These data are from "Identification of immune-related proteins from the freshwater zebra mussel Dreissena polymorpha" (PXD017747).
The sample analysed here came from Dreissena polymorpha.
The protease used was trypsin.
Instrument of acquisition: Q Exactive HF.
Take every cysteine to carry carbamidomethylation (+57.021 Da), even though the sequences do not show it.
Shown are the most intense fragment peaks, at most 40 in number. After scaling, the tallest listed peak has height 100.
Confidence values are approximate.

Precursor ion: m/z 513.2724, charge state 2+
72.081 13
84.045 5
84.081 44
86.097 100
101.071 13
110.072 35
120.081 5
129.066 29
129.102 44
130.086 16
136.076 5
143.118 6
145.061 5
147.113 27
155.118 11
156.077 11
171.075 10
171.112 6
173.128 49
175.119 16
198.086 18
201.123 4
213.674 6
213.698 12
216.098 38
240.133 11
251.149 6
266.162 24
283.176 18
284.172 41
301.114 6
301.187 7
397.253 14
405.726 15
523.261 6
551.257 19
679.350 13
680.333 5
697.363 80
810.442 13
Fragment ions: 84.045 is imm Q-NH3; 84.081 is imm K-NH3; 86.097 is imm L/I; 101.071 is a2; 110.072 is imm H; 129.066 is b2; 129.102 is y1-H2O; 130.086 is y1-NH3; 143.118 is LG-CO internal; 145.061 is GS internal; 147.113 is y1; 171.112 is LG internal; 173.128 is SL-CO internal; 198.086 is b3-H2O; 201.123 is SL internal; 216.098 is b3; 251.149 is LH internal; 266.162 is y2-H2O; 284.172 is y2; 301.114 is GQD internal; 397.253 is y3; 405.726 is y7^2; 679.350 is y6-H2O; 680.333 is y6-NH3; 697.363 is y6; 810.442 is y7
Candidate peptides:
1. AGSLGQDLHK 0.99
Mods: none; Elemental formula: C43H72N14O15; Theoretical neutral mass: 1024.5302 Da; Mass error: +0.1 ppm; Explained intensity: 81%; Cleavages seen: 6 of 9; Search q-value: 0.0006; Source protein: Protein kinase domain-containing protein (DPMN_108067, A0A9D4K8C6); Taxon: Dreissena polymorpha